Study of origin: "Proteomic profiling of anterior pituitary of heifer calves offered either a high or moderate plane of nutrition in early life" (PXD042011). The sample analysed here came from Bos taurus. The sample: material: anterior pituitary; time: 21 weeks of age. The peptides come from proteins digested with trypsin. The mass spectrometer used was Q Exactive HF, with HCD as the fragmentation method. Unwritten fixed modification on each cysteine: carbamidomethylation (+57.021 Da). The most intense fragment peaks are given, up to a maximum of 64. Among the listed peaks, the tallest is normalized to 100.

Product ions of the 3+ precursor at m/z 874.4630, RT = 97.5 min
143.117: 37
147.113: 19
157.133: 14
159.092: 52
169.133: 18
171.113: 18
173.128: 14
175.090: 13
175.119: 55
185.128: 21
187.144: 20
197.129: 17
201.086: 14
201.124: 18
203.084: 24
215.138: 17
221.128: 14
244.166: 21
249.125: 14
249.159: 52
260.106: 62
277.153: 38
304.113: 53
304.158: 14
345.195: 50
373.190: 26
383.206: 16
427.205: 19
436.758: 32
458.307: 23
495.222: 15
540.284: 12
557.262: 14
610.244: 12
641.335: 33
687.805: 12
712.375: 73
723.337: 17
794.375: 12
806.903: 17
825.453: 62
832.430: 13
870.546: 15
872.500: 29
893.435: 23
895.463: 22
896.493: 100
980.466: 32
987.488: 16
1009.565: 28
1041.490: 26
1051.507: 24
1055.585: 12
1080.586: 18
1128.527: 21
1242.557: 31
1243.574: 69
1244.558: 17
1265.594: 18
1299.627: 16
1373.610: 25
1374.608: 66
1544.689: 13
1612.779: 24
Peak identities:
| m/z | ion |
|---|---|
| 175.119 | y1 |
| 427.205 | y3 |
| 540.284 | y4 |
| 641.335 | y5 |
| 712.375 | y6 |
| 825.453 | y7 |
| 896.493 | y8 |
| 1009.565 | y9 |
| 895.463 | y17 2+ |
| 277.153 | b2 |
| 832.430 | b7 |
| 1299.627 | b12 |
| 1612.779 | b15 |
| 806.903 | b15 2+ |
| 249.159 | a2 |
Putative IDs: {"YLLSFAHPPSADLEAIALATLHDR": "90%"}
Mods: none
Molecular formula: C120H185N31O35
Calculated monoisotopic mass: 2620.3649 Da
Intensity explained: 32%
Cleavages seen: 11 of 23
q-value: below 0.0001
Measured neutral mass: 2620.367 Da